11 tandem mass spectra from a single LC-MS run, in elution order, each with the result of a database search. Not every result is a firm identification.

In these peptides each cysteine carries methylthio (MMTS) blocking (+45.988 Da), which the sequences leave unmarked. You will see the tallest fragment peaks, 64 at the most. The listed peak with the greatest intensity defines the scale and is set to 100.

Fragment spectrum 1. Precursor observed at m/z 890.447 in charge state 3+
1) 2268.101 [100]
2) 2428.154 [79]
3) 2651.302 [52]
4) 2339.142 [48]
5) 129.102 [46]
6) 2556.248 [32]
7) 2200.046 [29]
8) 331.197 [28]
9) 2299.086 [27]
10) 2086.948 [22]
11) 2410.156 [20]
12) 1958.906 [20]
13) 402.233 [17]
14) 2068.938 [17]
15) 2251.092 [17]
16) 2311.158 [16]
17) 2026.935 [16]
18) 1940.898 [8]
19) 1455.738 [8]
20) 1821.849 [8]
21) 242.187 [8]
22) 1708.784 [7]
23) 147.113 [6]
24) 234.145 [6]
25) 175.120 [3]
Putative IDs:
* IKEVLQHLVQNNQQQVQSDAPSK, carrying a calcium ion in place of two protons (+37.947 Da) at an undetermined site - 90%
Observed mass: 2668.319 Da
Fragment ions: b19 at 2268.101, y21 at 2428.154, b20 at 2339.142, y1-H2O at 129.102, y22 at 2556.248, y19 at 2200.046, y3 at 331.197, y20 at 2299.086, y18 at 2086.948, y21-H2O at 2410.156, y17 at 1958.906, y4 at 402.233, y18-H2O at 2068.938, b19-NH3 at 2251.092, a20 at 2311.158, y17-H2O at 1940.898, y16 at 1821.849, b2 at 242.187, y1 at 147.113, y2 at 234.145

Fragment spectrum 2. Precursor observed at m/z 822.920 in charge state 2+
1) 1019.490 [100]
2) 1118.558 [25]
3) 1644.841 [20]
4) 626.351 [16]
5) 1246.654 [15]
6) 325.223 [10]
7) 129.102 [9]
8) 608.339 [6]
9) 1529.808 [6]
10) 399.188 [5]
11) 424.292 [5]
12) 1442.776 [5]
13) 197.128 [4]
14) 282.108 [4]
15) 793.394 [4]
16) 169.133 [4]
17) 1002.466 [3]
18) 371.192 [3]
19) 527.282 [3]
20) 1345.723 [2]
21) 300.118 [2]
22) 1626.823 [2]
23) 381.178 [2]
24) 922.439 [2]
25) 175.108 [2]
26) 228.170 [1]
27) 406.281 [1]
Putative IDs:
* N(deam)SPVKVPETQFQNR - 99%
Modifications: deamidation on N1 | Calculated mass: 1643.8267 Da | Observed mass: 1643.825 Da
Fragment ions: y8 at 1019.490, y9 at 1118.558, prec at 1644.841, b6 at 626.351, y10 at 1246.654, internal PVK at 325.223, b6-H2O at 608.339, y13 at 1529.808, b4 at 399.188, internal PVKV at 424.292, y12 at 1442.776, internal PV at 197.128, b3-H2O at 282.108, y6 at 793.394, internal PV-CO at 169.133, y8-NH3 at 1002.466, a4 at 371.192, b5 at 527.282, y11 at 1345.723, b3 at 300.118, b4-H2O at 381.178, y7 at 922.439, internal VK at 228.170

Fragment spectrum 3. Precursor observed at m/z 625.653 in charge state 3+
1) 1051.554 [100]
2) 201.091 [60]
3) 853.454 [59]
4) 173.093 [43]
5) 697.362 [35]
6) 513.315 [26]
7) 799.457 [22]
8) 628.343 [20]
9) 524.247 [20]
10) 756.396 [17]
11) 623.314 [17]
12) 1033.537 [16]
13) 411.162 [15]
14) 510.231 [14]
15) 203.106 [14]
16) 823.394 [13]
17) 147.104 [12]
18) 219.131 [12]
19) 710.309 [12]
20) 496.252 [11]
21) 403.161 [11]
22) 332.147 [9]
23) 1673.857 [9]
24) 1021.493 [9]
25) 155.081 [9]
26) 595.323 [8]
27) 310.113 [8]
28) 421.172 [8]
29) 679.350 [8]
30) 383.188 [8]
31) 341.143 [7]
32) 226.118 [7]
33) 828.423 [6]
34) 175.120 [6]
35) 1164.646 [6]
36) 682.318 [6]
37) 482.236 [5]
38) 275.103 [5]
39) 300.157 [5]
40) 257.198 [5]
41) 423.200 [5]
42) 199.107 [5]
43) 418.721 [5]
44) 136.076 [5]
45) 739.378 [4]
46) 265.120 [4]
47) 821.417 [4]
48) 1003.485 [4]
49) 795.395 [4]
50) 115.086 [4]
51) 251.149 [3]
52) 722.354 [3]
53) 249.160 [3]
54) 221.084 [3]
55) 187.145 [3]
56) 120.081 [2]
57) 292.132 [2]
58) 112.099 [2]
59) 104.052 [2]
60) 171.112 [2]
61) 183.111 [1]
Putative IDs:
* AEVTGDHIPTPQDLPQR as its M+1 isotope - 99%
Modifications: none | Calculated mass: 1872.9330 Da | Observed mass: 1873.937 Da (M+1 peak)
Fragment ions: y9 at 1051.554, b2 at 201.091, y7 at 853.454, a2 at 173.093, y4 at 513.315, y5 at 628.343, y6 at 756.396, y9-H2O at 1033.537, internal TGDH at 411.162, b8 at 823.394, b7 at 710.309, y15 at 1673.857, b10 at 1021.493, internal GDH at 310.113, b4-H2O at 383.188, internal PQD at 341.143, internal PQ at 226.118, y15-H2O++ at 828.423, y1 at 175.120, y10 at 1164.646, a7 at 682.318, b3 at 300.157, internal GDHI at 423.200, internal PT at 199.107, y7-NH3++ at 418.721, y6-NH3 at 739.378, b10-H2O at 1003.485, a8 at 795.395, internal HI at 251.149, internal PT-CO at 171.112

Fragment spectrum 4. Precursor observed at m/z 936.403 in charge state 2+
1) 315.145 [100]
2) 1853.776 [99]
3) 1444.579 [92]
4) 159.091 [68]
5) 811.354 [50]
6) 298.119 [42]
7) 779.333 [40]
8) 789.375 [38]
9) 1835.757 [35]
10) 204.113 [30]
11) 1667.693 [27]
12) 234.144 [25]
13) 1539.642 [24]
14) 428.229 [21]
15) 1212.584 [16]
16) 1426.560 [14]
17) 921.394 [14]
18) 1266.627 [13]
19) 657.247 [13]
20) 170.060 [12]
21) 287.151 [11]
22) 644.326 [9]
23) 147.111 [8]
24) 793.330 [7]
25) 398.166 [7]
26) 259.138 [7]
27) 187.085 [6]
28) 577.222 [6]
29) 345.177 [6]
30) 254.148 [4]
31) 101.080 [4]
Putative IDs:
* WQICADAVQPSNQESK plus a sodium ion in place of a proton (+21.982 Da), site not determined - 40%
Observed mass: 1870.791 Da
Fragment ions: b2 at 315.145, y13 at 1444.579, Imm-W at 159.091, y7 at 811.354, b2-NH3 at 298.119, y14++ at 779.333, y15-H2O at 1667.693, y2 at 234.144, y14-H2O at 1539.642, b3 at 428.229, y13-H2O at 1426.560, y8-H2O at 921.394, a2 at 287.151, y1 at 147.111, b4 at 577.222

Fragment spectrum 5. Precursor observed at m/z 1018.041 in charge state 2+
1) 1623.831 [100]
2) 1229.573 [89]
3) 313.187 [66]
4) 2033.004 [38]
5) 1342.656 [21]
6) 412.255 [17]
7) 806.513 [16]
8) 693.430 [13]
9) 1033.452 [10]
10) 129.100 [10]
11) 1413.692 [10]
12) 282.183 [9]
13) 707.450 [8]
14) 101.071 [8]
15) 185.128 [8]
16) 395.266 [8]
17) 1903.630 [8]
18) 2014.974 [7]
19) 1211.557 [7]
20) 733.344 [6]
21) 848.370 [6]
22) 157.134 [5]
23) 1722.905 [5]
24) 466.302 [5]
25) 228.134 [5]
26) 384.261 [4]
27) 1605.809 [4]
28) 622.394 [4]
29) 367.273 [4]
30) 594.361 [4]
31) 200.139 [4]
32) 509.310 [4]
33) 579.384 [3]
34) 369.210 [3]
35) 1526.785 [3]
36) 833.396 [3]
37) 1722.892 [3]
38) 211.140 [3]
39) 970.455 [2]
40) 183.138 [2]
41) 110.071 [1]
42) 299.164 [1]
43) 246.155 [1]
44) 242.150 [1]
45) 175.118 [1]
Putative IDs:
* AIQVPLALPVGQN(deam)SNEQQK - 95%
Modifications: deamidation on N13 | Calculated mass: 2034.0746 Da | Observed mass: 2034.067 Da
Fragment ions: y15 at 1623.831, y11 at 1229.573, b3 at 313.187, y12 at 1342.656, b4 at 412.255, b8 at 806.513, b7 at 693.430, y9 at 1033.452, y13 at 1413.692, internal PLA at 282.183, Imm-Q at 101.071, b2 at 185.128, internal PLAL at 395.266, y11-H2O at 1211.557, y6 at 733.344, y7 at 848.370, a2 at 157.134, y16 at 1722.905, internal QV at 228.134, a4 at 384.261, y15-H2O at 1605.809, b6 at 622.394, internal QV-CO at 200.139, b5 at 509.310, y14 at 1526.785, internal IQ at 242.150

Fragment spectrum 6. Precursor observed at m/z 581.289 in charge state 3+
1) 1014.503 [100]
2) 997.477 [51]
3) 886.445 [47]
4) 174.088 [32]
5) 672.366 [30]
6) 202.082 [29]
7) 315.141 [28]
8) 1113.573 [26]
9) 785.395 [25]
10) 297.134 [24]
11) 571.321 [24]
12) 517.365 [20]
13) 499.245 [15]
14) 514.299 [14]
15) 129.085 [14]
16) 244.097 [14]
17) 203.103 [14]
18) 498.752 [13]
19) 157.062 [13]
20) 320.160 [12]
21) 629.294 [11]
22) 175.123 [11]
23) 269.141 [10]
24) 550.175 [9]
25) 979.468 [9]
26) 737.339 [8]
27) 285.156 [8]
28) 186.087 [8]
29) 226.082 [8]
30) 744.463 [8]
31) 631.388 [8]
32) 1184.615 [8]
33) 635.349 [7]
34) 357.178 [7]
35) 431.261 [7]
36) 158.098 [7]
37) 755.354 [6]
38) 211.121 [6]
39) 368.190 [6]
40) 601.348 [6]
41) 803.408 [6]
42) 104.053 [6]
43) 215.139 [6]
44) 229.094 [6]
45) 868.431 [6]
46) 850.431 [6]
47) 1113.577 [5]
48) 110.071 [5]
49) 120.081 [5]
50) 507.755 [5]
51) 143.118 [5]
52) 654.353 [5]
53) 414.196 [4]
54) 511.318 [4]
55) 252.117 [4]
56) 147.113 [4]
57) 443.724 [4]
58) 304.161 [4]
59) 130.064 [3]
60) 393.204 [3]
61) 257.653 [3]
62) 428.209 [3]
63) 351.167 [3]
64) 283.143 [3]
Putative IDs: unidentified
Observed mass: 1740.845 Da

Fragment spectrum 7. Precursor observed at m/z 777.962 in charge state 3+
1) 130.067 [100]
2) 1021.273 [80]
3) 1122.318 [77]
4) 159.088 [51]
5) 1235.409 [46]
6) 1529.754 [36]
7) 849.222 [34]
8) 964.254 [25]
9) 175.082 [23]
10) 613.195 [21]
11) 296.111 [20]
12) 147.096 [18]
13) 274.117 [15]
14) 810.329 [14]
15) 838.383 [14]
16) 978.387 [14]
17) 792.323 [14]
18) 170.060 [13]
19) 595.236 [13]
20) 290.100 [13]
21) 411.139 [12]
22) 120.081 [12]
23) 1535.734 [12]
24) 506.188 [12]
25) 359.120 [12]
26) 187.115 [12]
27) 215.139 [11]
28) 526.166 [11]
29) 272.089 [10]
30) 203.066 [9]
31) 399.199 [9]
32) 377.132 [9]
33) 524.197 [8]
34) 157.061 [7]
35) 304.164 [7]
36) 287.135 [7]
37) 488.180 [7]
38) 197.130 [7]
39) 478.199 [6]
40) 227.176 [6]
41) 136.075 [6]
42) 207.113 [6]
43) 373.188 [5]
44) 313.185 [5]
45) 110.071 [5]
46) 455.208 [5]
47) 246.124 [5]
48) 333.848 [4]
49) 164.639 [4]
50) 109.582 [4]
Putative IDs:
* SSDSFAQSWVITGDSCSDDCK as its M+2 isotope - 99%
Modifications: only the fixed ones | Calculated mass: 2328.8643 Da | Observed mass: 2330.864 Da (M+2 peak)
Fragment ions: y9 at 1021.273, y10 at 1122.318, y11 at 1235.409, y7 at 849.222, y8 at 964.254, y5 at 613.195, y2 at 296.111, internal SW at 274.117, b8 at 810.329, b9-H2O at 978.387, b8-H2O at 792.323, b6 at 595.236, b3 at 290.100, y3 at 411.139, Imm-F at 120.081, b5-H2O at 506.188, b4-H2O at 359.120, internal IT at 215.139, y4 at 526.166, b3-H2O at 272.089, internal SD at 203.066, b4 at 377.132, b5 at 524.197, b2-H2O at 157.061, internal AQS at 287.135, internal IT-H2O at 197.130, internal SWV at 373.188, internal SW-CO at 246.124

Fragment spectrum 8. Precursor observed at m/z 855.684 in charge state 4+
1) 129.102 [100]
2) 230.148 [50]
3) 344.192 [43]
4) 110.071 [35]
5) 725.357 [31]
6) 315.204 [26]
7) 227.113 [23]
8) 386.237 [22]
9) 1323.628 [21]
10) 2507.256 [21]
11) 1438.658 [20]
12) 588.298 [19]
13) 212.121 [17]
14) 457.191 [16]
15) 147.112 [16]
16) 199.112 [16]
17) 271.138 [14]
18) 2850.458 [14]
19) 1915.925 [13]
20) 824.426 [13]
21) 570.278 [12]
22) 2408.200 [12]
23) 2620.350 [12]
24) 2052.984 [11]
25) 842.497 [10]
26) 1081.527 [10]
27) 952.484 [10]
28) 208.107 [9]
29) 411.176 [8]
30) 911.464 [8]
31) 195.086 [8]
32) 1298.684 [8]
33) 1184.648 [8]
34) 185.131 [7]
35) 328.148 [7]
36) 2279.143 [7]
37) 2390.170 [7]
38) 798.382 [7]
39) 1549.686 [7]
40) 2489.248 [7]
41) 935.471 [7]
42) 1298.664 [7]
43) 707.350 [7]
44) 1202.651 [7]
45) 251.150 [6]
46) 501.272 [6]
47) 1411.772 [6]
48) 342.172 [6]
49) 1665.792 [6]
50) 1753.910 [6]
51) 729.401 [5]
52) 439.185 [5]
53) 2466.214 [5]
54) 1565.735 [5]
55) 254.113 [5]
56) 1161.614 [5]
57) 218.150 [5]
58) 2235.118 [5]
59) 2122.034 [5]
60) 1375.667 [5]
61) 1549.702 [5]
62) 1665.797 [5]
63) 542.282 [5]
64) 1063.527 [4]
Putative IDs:
* TKNPETEIVEILHHLVQN(deam)NQEQVHSDAPAK - 90%
* TKNPETEIVEILHHLVQNN(deam)QEQVHSDAPAK - 10%
Positional isomers that this scan does not fully resolve.
Modifications: deamidation on N18 | Calculated mass: 3418.7117 Da | Observed mass: 3418.707 Da
Fragment ions, assuming the first: y1-H2O at 129.102, b2 at 230.148, b3 at 344.192, Imm-H at 110.071, y7 at 725.357, y3 at 315.204, y4 at 386.237, y12 at 1323.628, y22 at 2507.256, y13 at 1438.658, y6 at 588.298, b4-H2O++ at 212.121, internal PETE at 457.191, y1 at 147.112, y25 at 2850.458, y17 at 1915.925, y8 at 824.426, internal PETEI at 570.278, y21 at 2408.200, y23 at 2620.350, y18 at 2052.984, y10 at 1081.527, y9 at 952.484, internal PET at 328.148, y20 at 2279.143, y21-H2O at 2390.170, y14-NH3 at 1549.686, y22-H2O at 2489.248, y9-NH3 at 935.471, b22++ at 1298.664, y7-H2O at 707.350, internal LH at 251.150, y5 at 501.272, y15 at 1665.792, y2 at 218.150, y10-H2O at 1063.527

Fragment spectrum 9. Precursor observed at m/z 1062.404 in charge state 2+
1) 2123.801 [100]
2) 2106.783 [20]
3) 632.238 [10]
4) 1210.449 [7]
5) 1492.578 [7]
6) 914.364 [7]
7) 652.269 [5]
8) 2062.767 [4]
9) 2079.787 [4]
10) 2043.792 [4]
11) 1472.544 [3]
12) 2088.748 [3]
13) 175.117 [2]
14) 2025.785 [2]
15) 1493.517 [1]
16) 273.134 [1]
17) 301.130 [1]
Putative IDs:
* NWLTDFDWNYDGNHCR with a sodium ion in place of a proton (+21.982 Da); the site is not settled - 40%
Observed mass: 2122.793 Da
Fragment ions: prec at 2123.801, y5 at 632.238, y9 at 1210.449, b11 at 1492.578, b7 at 914.364, b5 at 652.269, y11 at 1472.544, y1 at 175.117, a2 at 273.134, b2 at 301.130

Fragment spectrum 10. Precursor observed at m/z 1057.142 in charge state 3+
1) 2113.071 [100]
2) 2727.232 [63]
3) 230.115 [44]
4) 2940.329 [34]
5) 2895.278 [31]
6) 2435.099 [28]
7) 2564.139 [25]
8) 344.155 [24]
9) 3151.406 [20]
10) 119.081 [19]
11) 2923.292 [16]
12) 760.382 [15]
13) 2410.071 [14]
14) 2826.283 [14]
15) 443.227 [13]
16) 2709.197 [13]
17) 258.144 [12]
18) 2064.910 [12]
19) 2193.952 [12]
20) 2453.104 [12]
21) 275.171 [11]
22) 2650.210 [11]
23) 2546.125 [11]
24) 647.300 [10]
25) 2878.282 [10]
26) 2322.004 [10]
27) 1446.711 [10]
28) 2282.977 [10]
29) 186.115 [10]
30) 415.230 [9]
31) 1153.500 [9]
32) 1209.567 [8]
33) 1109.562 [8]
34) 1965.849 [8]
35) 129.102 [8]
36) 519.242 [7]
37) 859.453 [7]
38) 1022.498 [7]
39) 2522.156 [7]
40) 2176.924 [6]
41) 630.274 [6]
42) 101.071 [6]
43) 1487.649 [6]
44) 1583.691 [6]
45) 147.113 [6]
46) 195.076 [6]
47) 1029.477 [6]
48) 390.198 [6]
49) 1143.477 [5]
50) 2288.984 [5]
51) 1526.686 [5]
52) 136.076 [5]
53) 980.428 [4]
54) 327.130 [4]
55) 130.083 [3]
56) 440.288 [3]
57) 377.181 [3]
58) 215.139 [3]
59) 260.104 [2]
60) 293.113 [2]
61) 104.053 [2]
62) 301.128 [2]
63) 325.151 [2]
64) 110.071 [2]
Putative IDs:
* TQNVYELQEDGVQGVCQTSYVIQEDQK and a sodium ion in place of a proton (+21.982 Da), position not fixed by the fragments - 90%
Observed mass: 3168.404 Da
Fragment ions: y23 at 2727.232, b2 at 230.115, y25 at 2940.329, b25 at 2895.278, y21 at 2435.099, y22 at 2564.139, b3 at 344.155, y25-NH3 at 2923.292, y6 at 760.382, b21 at 2410.071, y24 at 2826.283, b4 at 443.227, y23-H2O at 2709.197, y2-NH3 at 258.144, y18 at 2064.910, y19 at 2193.952, y2 at 275.171, y22-H2O at 2546.125, y5 at 647.300, y20 at 2322.004, a4 at 415.230, y9 at 1109.562, y1-H2O at 129.102, y4 at 519.242, y7 at 859.453, y8 at 1022.498, y19-NH3 at 2176.924, y5-NH3 at 630.274, Imm-Q at 101.071, y12 at 1487.649, b14 at 1583.691, y1 at 147.113, y3 at 390.198, b13 at 1526.686, Imm-Y at 136.076, b3-NH3 at 327.130, internal NVY at 377.181, internal YE at 293.113

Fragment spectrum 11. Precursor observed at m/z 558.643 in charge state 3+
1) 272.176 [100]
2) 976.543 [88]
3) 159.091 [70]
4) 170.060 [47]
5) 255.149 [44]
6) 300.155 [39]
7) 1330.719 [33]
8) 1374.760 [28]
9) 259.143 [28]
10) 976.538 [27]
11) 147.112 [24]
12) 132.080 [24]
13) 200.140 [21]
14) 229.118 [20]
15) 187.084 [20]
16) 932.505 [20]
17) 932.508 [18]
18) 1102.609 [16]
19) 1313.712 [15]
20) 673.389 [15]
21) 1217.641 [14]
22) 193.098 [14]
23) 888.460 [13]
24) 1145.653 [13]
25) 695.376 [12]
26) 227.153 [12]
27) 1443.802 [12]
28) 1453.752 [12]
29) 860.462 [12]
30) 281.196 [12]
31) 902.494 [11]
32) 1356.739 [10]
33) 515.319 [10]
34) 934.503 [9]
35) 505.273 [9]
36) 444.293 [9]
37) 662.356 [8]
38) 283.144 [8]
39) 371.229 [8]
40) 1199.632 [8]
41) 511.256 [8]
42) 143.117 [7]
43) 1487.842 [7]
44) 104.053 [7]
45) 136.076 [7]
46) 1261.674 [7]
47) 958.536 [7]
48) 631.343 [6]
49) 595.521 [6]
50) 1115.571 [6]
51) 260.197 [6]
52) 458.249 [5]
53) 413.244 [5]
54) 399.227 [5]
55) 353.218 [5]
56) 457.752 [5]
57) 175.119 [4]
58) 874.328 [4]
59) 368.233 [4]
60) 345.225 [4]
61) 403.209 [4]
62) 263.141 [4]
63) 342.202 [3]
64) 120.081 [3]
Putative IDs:
* WILDAVPAIGTPSALK with a sodium ion in place of a proton (+21.982 Da) (unlocalised) - 90%
Observed mass: 1672.907 Da
Fragment ions: a2 at 272.176, Imm-W at 159.091, y14 at 1374.760, y1 at 147.112, y7 at 673.389, b8 at 888.460, a8 at 860.462, y14-H2O at 1356.739, y5 at 515.319, y15 at 1487.842, y13 at 1261.674, y13++ at 631.343, y2 at 260.197

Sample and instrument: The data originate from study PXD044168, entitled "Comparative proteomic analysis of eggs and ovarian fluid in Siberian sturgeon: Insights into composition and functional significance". Sample source (organism): Acipenser baerii. Comparative proteomic study of eggs and ovarian fluid collected from the same five hormonally stimulated Siberian sturgeon females in the spawning season. The aim was to characterise the protein composition of both materials and identify differentially abundant proteins and their functions. enzyme=trypsin. Which instrument? Orbitrap Exploris 480.